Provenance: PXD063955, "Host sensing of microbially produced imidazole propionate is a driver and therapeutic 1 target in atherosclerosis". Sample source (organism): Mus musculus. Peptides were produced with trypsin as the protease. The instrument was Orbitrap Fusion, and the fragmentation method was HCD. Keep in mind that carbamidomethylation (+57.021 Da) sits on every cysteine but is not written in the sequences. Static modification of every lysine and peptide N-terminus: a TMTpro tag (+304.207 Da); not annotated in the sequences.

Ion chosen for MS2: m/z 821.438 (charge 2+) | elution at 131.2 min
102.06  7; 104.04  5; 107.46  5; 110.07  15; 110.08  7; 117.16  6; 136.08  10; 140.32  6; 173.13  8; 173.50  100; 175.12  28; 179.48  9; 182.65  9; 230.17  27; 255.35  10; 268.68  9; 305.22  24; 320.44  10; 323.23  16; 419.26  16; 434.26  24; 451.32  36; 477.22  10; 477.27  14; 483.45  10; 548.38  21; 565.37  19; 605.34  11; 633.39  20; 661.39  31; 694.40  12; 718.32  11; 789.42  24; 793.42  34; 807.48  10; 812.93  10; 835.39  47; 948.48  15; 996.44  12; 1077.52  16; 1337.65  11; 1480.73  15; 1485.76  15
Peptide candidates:
1. NWDDIENK	0.99
Explained intensity: 28%
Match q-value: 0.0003
Organism: Mus musculus
Neutral mass: 1640.861 Da
Fragment matches: b4 (835.39), y1 (451.32), whole tag (305.22), y2 (565.37), b1 (419.26), b6 (1077.52), b5 (948.48), y3 (694.40), b2 (605.34), precursor-NH3^2 (812.93), E immonium (102.06)